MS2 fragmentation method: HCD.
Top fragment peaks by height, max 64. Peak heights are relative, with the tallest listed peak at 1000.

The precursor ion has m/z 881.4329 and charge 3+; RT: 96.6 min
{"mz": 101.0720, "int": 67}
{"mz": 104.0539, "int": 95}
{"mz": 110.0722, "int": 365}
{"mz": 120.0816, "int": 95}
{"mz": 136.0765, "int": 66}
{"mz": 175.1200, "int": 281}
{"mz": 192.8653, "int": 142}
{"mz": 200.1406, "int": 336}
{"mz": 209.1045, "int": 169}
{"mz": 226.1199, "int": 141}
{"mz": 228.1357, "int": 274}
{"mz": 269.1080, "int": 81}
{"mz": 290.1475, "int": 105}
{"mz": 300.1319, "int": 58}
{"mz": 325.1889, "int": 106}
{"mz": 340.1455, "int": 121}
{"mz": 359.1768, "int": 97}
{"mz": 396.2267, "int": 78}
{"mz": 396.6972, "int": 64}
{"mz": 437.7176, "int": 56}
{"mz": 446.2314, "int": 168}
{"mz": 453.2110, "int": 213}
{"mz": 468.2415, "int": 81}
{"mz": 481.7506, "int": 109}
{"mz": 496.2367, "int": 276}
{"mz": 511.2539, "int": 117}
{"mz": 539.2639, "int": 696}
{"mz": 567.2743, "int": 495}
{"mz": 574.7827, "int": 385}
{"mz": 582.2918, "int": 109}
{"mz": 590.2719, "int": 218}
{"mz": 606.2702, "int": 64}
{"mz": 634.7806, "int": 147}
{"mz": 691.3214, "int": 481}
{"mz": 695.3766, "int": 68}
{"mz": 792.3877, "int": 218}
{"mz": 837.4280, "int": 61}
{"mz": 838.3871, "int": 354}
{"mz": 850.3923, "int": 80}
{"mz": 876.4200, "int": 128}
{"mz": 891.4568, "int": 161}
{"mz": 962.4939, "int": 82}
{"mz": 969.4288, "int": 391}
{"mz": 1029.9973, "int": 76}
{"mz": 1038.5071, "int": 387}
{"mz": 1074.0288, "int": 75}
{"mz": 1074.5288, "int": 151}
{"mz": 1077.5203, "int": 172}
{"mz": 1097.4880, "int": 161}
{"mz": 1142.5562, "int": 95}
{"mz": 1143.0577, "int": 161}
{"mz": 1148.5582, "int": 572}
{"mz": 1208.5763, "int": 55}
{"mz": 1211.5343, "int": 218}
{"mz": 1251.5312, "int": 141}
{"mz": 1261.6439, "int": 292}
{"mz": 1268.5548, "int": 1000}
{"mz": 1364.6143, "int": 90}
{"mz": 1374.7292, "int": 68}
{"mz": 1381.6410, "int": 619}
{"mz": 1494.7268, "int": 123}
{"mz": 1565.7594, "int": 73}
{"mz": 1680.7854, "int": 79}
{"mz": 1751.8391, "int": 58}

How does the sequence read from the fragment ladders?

The neutral mass of the precursor (m/z 881.4329, 3+) is 2641.277 Da.

y ions read from the C-terminal end; the starting point is water plus a proton (19.018):
y1 175.1200: +156.1022 = R
y2 290.1475: +115.0275 = D
y3 453.2110: +163.0635 = Y
y4 590.2719: +137.0609 = H
y5 691.3214: +101.0495 = T
y6 838.3871: +147.0657 = F
y7 969.4288: +131.0417 = M
y8 1097.4880: +128.0592 = Q
y9 1211.5343: +114.0463 = N
y10 1268.5548: +57.0205 = G
y11 1381.6410: +113.0862 = L/I
y12 1494.7268: +113.0858 = L/I
y13 1565.7594: +71.0326 = A
y14 1680.7854: +115.0260 = D
y15 1751.8391: +71.0537 = A
Mass difference, last y ion to MH+: 890.45 = a stretch that the mass alone does not identify

In the b series, reading runs from the N-terminus and begins at a proton (1.007):
b2 228.1357: +227.1284 = a gap (could be A + R, or L/I + N, or Q + V, in either order)
b3 359.1768: +131.0411 = M
b4 496.2367: +137.0599 = H
b5 567.2743: +71.0376 = A
b7 792.3877: +225.1134 = a gap (could be P + Q, in either order)
b8 891.4568: +99.0691 = V
b9 962.4939: +71.0371 = A
b10 1077.5203: +115.0264 = D
b11 1148.5582: +71.0379 = A
b12 1261.6439: +113.0857 = L/I
b13 1374.7292: +113.0853 = L/I

What the steps support is [gap 227.1284]MHA[gap 225.1134]VADALLGNQMFTHYDR; they leave the rest open. Read L as L or I.

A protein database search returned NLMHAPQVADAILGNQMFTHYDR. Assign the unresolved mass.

227.1284 Da is NL, whose residues add up to 227.127.
225.1134 Da is PQ, whose residues add up to 225.111.
Whole peptide: calculated 2641.253 Da, measured 2641.277.

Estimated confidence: confident, 99%
Marked peaks: immonium Q 101.0720, immonium M 104.0539, immonium H 110.0722, immonium F 120.0816, immonium Y 136.0765, y1 175.1200, a2 200.1406, internal HA 209.1045, internal PQ 226.1199, b2 228.1357, internal MH 269.1080, y2 290.1475, internal GNQ 300.1319, internal PQV 325.1889, internal MHA 340.1455, b3 359.1768, internal APQV 396.2267, b7^2 396.6972, b8-NH3^2 437.7176, b8^2 446.2314, y3 453.2110, a4 468.2415, b9^2 481.7506, b4 496.2367, internal PQVAD 511.2539, b10^2 539.2639, b5 567.2743, b11^2 574.7827, internal PQVADA 582.2918, y4 590.2719, y9^2 606.2702, y10^2 634.7806, y5 691.3214, b7 792.3877, b16^2 837.4280, y6 838.3871, y15^2 876.4200, b8 891.4568, b9 962.4939, y7 969.4288, y18-NH3^2 1029.9973, y18^2 1038.5071, y19^2 1074.0288, y19^2 isotope 1074.5288, b10 1077.5203, y8 1097.4880, y20^2 1142.5562, y20^2 isotope 1143.0577, b11 1148.5582, y9 1211.5343, y10-NH3 1251.5312, b12 1261.6439, y10 1268.5548, y11-NH3 1364.6143, b13 1374.7292, y11 1381.6410, y12 1494.7268, y13 1565.7594, y14 1680.7854, y15 1751.8391